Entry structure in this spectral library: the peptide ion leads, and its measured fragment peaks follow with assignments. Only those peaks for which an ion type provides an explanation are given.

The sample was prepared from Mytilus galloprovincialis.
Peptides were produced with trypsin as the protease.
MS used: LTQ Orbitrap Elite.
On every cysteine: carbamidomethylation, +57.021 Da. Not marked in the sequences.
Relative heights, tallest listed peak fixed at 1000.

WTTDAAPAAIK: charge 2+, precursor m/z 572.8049
<pre>
(756.418,27) y8
(570.359,39) y6
(499.323,249) y5
(402.271,53) y4
(331.234,97) y3
(288.134,25) b2
(270.124,31) b2-H2O
(260.197,103) y2
(260.140,37) a2
(159.092,1000) W immonium
(147.113,161) y1
(130.086,109) y1-NH3
(129.102,51) y1-H2O
</pre>
Reliability: 99%

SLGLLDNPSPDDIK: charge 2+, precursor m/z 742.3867
<pre>
(771.388,191) y7
(674.337,148) y6
(587.305,566) y5
(512.198,286) internal PSPDD
(490.249,58) y4
(441.200,138) internal PDDI
(415.146,125) internal SPDD
(375.226,120) y3
(343.162,93) internal LDN
(328.114,782) internal PDD
(260.197,197) y2
(258.145,790) b3
(240.135,192) b3-H2O
(201.124,571) b2
(173.129,1000) a2
(147.113,141) y1
(129.102,90) y1-H2O
</pre>
Reliability: 99%

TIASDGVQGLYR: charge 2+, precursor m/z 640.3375
<pre>
(1065.533,252) y10
(1047.517,25) y10-H2O
(994.495,108) y9
(907.461,54) y8
(890.434,13) y8-NH3
(792.436,251) y7
(735.414,26) y6
(636.347,66) y5
(619.318,39) y5-NH3
(508.286,63) y4
(491.260,17) y4-NH3
(342.177,31) internal GVQG
(338.183,32) y2
(331.124,54) internal ASDG
(321.156,69) y2-NH3
(285.155,19) internal GVQ
(272.124,14) internal DGV
(260.088,39) internal SDG
(228.134,13) internal VQ
(215.139,133) b2
(203.066,10) internal SD
(187.144,1000) a2
(186.087,29) internal QG
(185.128,15) internal IA
(175.119,102) y1
(159.077,15) internal AS
(157.133,16) internal IA-CO
(136.076,68) Y immonium
(131.081,10) internal AS-CO
(112.087,11) R-NH3 immonium
(101.071,71) Q immonium
</pre>
Reliability: 99%

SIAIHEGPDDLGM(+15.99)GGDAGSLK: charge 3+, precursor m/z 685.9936
<pre>
(1205.580,61) b12
(1035.469,425) b10
(920.444,54) b9
(908.417,65) y10
(844.416,206) y10-CH4SO
(787.396,142) y9-CH4SO
(708.368,61) b7
(704.356,497) y8
(651.344,209) b6
(647.334,91) y7
(623.349,43) a6
(590.313,53) y6
(522.302,197) b5
(494.309,114) a5
(475.287,317) y5
(451.229,91) internal AIHE
(437.214,61) internal IHEG
(404.249,209) y4
(386.240,39) y4-H2O
(380.193,56) internal IHE
(347.228,119) y3
(329.218,47) y3-H2O
(328.113,101) internal PDD
(324.129,94) internal HEG
(322.187,281) internal AIH
(306.119,53) internal HEG-H2O
(301.114,56) internal GGDA
(272.160,372) b3
(267.109,321) internal HE
(260.197,173) y2
(251.150,81) internal IH
(249.098,65) internal HE-H2O
(244.092,57) internal GDA
(239.113,114) internal HE-CO
(230.077,104) internal GGD
(223.156,36) internal IH-CO
(216.097,64) internal AGS
(205.064,55) internal GM(+15.99)
(201.123,401) b2
(173.129,1000) a2
(147.113,269) y1
(130.086,210) y1-NH3
(110.071,784) H immonium
</pre>
Reliability: 99%

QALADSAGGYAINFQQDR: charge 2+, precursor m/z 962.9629
<pre>
(1541.691,259) y14
(1426.665,674) y13
(1268.602,860) y11
(1211.583,238) y10
(807.377,507) y6
(693.332,195) y5
(349.151,238) internal AGGY
(313.187,454) b3
(296.161,564) b3-NH3
(200.103,692) b2
(182.093,418) b2-H2O
(175.119,1000) y1
(172.108,741) a2
(158.093,151) y1-NH3
(136.076,234) Y immonium
(101.071,171) a1
</pre>
Reliability: 99%